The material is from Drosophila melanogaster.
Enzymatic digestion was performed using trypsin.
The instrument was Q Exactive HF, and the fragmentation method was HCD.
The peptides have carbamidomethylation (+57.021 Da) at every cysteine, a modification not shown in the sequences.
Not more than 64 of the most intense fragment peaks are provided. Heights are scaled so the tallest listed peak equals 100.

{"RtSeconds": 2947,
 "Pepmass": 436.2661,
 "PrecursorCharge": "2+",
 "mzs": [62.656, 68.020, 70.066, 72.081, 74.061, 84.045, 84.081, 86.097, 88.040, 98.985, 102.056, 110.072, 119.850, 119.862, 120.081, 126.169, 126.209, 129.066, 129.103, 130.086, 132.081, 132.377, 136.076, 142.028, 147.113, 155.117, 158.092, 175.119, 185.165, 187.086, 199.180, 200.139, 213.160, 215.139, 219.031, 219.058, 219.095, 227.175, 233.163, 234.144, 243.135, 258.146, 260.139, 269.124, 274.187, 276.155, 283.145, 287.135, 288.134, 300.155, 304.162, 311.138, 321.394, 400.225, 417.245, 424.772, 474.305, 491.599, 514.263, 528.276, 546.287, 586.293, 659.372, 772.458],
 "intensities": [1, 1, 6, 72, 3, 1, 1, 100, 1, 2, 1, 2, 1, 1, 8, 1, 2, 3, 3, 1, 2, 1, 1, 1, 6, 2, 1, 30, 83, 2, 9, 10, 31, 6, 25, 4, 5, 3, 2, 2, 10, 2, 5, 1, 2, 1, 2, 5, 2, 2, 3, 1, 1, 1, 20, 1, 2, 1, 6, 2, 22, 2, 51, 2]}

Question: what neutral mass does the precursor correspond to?
The expression (m/z − 1.00728) × 2 evaluates to 870.518 Da.

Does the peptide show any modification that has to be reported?
No, nothing to report.

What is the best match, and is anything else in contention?
VLLEIER
Chance of being right: 0.99

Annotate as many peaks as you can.
Imm-L/I = 86.097; a2 = 185.165; Imm-V = 72.081; y5 = 659.372; b2 = 213.160; y1 = 175.119; y4 = 546.287; y3 = 417.245; int(LE) = 243.135; int(LL-CO) = 199.180; int(LE-CO) = 215.139; y2-NH3 = 287.135; int(LL) = 227.175; y2 = 304.162; y6 = 772.458; y4-H2O = 528.276; y1-NH3 = 158.092; Imm-E = 102.056; Imm-E-H2O = 84.045

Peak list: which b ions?
b2.